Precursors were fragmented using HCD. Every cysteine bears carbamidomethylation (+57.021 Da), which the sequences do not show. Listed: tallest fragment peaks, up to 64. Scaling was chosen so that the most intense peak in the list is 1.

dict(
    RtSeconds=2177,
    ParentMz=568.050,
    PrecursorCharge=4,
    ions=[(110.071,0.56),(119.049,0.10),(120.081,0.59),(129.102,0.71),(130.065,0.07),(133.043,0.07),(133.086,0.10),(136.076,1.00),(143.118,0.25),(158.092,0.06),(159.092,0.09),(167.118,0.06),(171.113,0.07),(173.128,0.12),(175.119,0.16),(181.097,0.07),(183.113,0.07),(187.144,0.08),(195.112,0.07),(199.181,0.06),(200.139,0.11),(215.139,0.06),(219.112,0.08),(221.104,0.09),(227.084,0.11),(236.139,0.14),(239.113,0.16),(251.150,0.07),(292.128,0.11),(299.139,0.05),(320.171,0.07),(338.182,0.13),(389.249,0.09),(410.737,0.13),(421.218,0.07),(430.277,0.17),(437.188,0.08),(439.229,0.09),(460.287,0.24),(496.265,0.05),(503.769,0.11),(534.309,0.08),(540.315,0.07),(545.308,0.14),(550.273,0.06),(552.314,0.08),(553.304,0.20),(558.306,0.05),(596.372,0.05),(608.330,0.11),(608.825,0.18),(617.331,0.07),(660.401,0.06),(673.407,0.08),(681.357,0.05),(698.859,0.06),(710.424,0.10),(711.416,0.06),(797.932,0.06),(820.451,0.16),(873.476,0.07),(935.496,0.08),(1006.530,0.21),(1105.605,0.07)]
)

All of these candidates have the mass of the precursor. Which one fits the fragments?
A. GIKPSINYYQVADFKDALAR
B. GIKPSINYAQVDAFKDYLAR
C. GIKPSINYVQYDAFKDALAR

Final answer: A, GIKPSINYYQVADFKDALAR. Matched fragment ions of the b and y series: 16 for A, 6 for B and 12 for C.

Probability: 0.90
Fragment annotation: 136.076 is immonium Y, 120.081 is immonium F, 143.118 is a2, 1006.530 is y9, 553.304 is y10^2, 608.825 is y11-NH3^2, 430.277 is y4, 175.119 is y1, 545.308 is y5, 410.737 is y7^2, 503.769 is y9^2, 608.330 is y11-H2O^2, 292.128 is internal YQ, 710.424 is b7, 673.407 is y6, 935.496 is y8, 171.113 is b2, 1105.605 is y10, 617.331 is y11^2, 873.476 is b8, 698.859 is y12^2, 158.092 is y1-NH3, 596.372 is b6